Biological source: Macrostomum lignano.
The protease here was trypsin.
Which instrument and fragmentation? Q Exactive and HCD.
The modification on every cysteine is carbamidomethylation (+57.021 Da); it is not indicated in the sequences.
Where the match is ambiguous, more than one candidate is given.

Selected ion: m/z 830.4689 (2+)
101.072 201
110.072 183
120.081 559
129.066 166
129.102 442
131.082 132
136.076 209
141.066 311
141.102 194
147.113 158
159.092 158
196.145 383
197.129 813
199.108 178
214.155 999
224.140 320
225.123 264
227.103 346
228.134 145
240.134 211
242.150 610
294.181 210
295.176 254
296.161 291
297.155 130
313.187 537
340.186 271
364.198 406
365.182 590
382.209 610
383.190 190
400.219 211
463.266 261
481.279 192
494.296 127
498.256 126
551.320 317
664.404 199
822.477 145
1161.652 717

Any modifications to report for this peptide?
No.

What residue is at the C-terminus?
Lysine (K).

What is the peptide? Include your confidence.
QLASVPELSALGSLFK - firm, 99%

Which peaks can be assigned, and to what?
a(1) at 101.072, imm(F) at 120.081, y(1)-H2O at 129.102, y(1) at 147.113, VP internal at 197.129, PE-CO internal at 199.108, a(2) at 214.155, b(2)-H2O at 224.140, b(2)-NH3 at 225.123, PE internal at 227.103, b(2) at 242.150, y(2) at 294.181, b(3)-H2O at 295.176, b(3)-NH3 at 296.161, b(3) at 313.187, PEL internal at 340.186, b(4)-H2O at 382.209, b(4)-NH3 at 383.190, b(4) at 400.219, b(5)-H2O at 481.279, y(4) at 494.296, PELSA internal at 498.256, y(5) at 551.320, y(6) at 664.404, y(8) at 822.477, y(11) at 1161.652

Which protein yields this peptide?
Coatomer subunit gamma (A0A1I8HQ01), residues 573 to 588 (other genes whose proteins hold it: 1).

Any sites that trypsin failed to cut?
Zero missed sites.

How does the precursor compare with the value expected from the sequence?
Error in ppm: -0.6 (calculated m/z 830.4694).